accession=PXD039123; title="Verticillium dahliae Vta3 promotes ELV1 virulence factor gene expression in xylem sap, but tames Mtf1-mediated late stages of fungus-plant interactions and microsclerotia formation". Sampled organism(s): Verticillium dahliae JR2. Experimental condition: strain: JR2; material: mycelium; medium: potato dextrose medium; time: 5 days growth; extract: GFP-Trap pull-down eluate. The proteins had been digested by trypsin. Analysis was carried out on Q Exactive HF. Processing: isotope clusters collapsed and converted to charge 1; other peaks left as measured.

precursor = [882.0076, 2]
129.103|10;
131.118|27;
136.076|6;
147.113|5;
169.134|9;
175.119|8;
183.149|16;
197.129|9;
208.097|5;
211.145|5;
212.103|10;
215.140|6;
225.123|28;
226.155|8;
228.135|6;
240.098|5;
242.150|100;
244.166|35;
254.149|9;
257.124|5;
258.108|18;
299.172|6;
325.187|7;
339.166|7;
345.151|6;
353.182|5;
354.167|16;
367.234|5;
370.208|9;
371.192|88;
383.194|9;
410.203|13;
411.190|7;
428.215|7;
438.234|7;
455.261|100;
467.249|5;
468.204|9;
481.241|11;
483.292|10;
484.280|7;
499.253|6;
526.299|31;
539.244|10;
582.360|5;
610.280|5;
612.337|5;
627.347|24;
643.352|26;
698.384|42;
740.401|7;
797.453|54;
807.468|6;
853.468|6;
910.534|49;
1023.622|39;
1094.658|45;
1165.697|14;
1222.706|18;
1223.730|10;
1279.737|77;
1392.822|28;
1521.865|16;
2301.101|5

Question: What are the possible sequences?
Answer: LQELGGAALIVATAPNPK
Assignment confidence: 0.99

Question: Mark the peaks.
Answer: 129.103 y1-H2O | 147.113 y1 | 212.103 int PN | 225.123 b2-NH3 | 226.155 y2-H2O | 228.135 int LGG | 240.098 int QE-H2O | 242.150 b2 | 244.166 y2 | 257.124 int GGAA | 258.108 int QE | 299.172 int LGGA | 353.182 b3-H2O | 354.167 b3-NH3 | 371.192 b3 | 428.215 int QELG | 438.234 y4-NH3 | 455.261 y4 | 467.249 b4-NH3 | 484.280 b4 | 526.299 y5 | 627.347 y6 | 698.384 y7 | 740.401 b8 | 797.453 y8 | 910.534 y9 | 1023.622 y10 | 1094.658 y11 | 1165.697 y12 | 1222.706 y13 | 1279.737 y14 | 1392.822 y15 | 1521.865 y16

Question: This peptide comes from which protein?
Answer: Enoyl reductase (ER) domain-containing protein (BJF96_g9515, A0A2J8BQV4), residues 229 to 246.

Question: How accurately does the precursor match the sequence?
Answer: Calculation gives m/z 882.0067, hence an error of +1.0 ppm.